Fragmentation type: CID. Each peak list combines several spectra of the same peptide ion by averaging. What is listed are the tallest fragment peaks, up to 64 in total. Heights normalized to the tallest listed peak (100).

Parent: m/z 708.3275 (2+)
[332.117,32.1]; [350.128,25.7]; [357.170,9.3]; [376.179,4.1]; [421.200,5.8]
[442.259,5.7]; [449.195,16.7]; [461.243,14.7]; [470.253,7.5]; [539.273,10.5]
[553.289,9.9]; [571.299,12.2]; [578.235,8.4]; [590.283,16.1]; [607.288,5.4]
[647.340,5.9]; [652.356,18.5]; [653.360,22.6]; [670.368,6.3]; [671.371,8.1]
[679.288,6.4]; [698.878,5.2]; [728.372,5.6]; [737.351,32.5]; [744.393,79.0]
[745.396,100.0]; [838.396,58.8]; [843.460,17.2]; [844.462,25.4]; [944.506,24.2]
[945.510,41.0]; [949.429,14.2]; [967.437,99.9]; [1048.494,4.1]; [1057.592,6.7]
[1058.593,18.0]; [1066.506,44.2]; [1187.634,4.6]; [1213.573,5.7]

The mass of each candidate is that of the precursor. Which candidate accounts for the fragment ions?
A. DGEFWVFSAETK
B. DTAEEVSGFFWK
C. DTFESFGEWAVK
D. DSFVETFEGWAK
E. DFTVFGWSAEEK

Best fit: D
Matches among the b and y ions: 0 for A, 0 for B, 0 for C, 12 for D and 0 for E.

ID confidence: secure
Fragment ions: 461.243 [y4] | 590.283 [y5 +E] | 737.351 [y6 +F] | 838.396 [y7 +T] | 967.437 [y8 +E] | 1066.506 [y9 +V] | 1213.573 [y10 +F] | 607.288 [y10 2+] | 350.128 [b3 +DSF] | 449.195 [b4 +V] | 578.235 [b5 +E] | 679.288 [b6 +T] | 949.429 [y8-H2O] | 1048.494 [y9-H2O] | 332.117 [b3-H2O] | 421.200 [a4] | 376.179 [int(FVE)]